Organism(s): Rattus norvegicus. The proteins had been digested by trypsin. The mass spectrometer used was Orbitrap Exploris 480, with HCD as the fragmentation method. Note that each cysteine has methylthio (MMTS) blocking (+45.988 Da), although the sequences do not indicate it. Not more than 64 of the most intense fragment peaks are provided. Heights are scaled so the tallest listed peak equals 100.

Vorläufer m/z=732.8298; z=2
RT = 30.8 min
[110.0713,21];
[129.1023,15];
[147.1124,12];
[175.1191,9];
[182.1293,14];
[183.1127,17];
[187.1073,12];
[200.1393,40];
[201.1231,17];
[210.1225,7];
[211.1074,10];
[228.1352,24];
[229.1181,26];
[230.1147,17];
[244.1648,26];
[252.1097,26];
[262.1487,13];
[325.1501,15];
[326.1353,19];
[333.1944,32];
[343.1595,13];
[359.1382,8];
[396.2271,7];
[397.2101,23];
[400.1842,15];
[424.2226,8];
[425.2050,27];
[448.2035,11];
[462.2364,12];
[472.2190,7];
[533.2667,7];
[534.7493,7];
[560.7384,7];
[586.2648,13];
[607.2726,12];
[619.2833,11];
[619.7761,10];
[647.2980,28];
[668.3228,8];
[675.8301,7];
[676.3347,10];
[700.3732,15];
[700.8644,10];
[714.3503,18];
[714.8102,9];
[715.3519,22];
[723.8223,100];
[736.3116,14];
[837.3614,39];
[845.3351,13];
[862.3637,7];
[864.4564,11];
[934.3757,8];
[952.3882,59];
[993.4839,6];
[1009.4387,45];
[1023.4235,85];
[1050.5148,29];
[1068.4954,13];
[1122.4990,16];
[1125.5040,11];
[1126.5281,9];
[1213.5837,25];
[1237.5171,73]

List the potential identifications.
1. QVDVADTESEESR (confidence 99%)

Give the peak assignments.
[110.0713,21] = unassigned;
[129.1023,15] = unassigned;
[147.1124,12] = unassigned;
[175.1191,9] = y1;
[182.1293,14] = unassigned;
[183.1127,17] = unassigned;
[187.1073,12] = unassigned;
[200.1393,40] = a2;
[201.1231,17] = unassigned;
[210.1225,7] = b2-H2O;
[211.1074,10] = b2-NH3;
[228.1352,24] = b2;
[229.1181,26] = unassigned;
[230.1147,17] = unassigned;
[244.1648,26] = unassigned;
[252.1097,26] = unassigned;
[262.1487,13] = y2;
[325.1501,15] = b3-H2O;
[326.1353,19] = b3-NH3;
[333.1944,32] = unassigned;
[343.1595,13] = b3;
[359.1382,8] = unassigned;
[396.2271,7] = unassigned;
[397.2101,23] = unassigned;
[400.1842,15] = unassigned;
[424.2226,8] = b4-H2O;
[425.2050,27] = b4-NH3;
[448.2035,11] = unassigned;
[462.2364,12] = unassigned;
[472.2190,7] = unassigned;
[533.2667,7] = unassigned;
[534.7493,7] = unassigned;
[560.7384,7] = unassigned;
[586.2648,13] = unassigned;
[607.2726,12] = y5;
[619.2833,11] = unassigned;
[619.7761,10] = unassigned;
[647.2980,28] = unassigned;
[668.3228,8] = unassigned;
[675.8301,7] = unassigned;
[676.3347,10] = unassigned;
[700.3732,15] = unassigned;
[700.8644,10] = unassigned;
[714.3503,18] = unassigned;
[714.8102,9] = unassigned;
[715.3519,22] = unassigned;
[723.8223,100] = precursor-H2O²⁺;
[736.3116,14] = y6;
[837.3614,39] = y7;
[845.3351,13] = unassigned;
[862.3637,7] = unassigned;
[864.4564,11] = unassigned;
[934.3757,8] = y8-H2O;
[952.3882,59] = y8;
[993.4839,6] = unassigned;
[1009.4387,45] = unassigned;
[1023.4235,85] = y9;
[1050.5148,29] = unassigned;
[1068.4954,13] = unassigned;
[1122.4990,16] = y10;
[1125.5040,11] = unassigned;
[1126.5281,9] = unassigned;
[1213.5837,25] = unassigned;
[1237.5171,73] = y11